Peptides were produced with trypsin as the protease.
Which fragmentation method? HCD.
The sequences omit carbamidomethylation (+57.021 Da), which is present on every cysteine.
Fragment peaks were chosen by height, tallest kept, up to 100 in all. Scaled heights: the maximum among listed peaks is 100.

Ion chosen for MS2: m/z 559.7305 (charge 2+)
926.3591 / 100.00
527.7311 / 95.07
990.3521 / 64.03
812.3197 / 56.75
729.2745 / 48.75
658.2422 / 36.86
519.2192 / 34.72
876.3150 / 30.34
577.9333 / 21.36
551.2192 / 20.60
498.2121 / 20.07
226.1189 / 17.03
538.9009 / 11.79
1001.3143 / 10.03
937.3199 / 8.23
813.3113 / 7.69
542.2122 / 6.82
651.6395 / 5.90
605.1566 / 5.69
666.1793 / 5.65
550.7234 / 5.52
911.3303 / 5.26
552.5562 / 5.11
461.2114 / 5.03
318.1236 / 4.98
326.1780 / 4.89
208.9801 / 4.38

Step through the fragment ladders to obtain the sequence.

The precursor at m/z 559.7305 with charge 2+ has a neutral mass of 1117.446 Da.

y ladder, starting at 19.018 for water plus a proton, read from the C-terminus:
y 498.2121: +479.1943 = a gap of unknown composition
y 658.2422: +160.0301 = C(+57.02)
y 729.2745: +71.0323 = A
y 876.3150: +147.0405 = M(+15.99)
y 990.3521: +114.0371 = N
What remains between the final y ion and the whole peptide (MH+)? 128.10 = K

Combined: KNM(+15.99)AC[479.1943 Da]. These steps give only the mass of each gap.

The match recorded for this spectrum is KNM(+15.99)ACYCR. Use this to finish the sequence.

YC(+57.02)R accounts for the 479.1943 gap (calc. 479.195).
Calculated mass 1117.447 Da; observed 1117.446 Da.

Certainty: 99%
Annotated peaks:
b2-NH3	226.1189
y2-NH3	318.1236
b3-CH4SO	326.1780
b4	461.2114
y3	498.2121
precursor-CH4SO^2+	527.7311
precursor-H2O^2+	550.7234
precursor-NH3^2+	551.2192
y4	658.2422
y5	729.2745
y6-CH4SO	812.3197
y6	876.3150
y7-CH4SO	926.3591
y7	990.3521